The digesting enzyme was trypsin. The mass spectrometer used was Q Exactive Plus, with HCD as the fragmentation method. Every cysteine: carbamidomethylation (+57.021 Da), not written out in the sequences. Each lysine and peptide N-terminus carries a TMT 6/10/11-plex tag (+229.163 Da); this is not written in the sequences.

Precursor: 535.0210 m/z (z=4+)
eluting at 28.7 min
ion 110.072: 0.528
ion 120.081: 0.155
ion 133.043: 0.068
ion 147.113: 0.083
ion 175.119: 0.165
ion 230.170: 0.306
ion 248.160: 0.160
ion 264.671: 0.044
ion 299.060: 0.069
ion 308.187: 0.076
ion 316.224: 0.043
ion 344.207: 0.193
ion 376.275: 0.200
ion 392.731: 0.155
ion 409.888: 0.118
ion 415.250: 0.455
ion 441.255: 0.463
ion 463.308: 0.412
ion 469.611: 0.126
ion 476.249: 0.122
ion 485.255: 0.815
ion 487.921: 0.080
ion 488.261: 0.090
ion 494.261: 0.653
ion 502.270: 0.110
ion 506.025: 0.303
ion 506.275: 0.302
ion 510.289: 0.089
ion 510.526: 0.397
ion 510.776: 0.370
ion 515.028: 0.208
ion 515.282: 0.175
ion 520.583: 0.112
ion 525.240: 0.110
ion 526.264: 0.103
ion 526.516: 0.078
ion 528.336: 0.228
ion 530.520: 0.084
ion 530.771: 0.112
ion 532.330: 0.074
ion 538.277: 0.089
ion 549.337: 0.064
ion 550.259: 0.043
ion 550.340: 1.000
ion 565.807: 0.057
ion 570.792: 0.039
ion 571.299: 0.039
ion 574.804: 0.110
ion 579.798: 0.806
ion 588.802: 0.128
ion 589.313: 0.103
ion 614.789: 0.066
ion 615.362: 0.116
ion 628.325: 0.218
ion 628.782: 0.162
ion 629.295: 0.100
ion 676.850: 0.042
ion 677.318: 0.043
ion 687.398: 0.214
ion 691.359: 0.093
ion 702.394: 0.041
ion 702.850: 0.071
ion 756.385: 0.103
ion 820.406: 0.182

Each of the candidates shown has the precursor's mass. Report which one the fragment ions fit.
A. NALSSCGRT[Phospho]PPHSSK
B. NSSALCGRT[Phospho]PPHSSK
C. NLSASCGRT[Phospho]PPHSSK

Candidate A: NALSSCGRT[Phospho]PPHSSK. For the b and y ions, the match counts are 14 for A, 12 for B and 12 for C.

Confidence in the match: 0.98
Marked peaks:
immonium H 110.072
immonium C(cam) 133.043
whole tag 230.170
a1 316.224
b1 344.207
y1 376.275
y5^2 392.731
b2 415.250
y6^2 441.255
y2 463.308
precursor-98^4 510.526
precursor-98^4 isotope 510.776
b3 528.336
precursor-18^4 530.520
precursor-17^4 530.771
y3-18 532.330
b8^2 538.277
y3 550.340
b9-98^2 579.798
b4 615.362
b10-98^2 628.325
b9^2 628.782
b11-98^2 676.850
b10^2 677.318
y4 687.398
b5 702.394
y12-98^2 756.385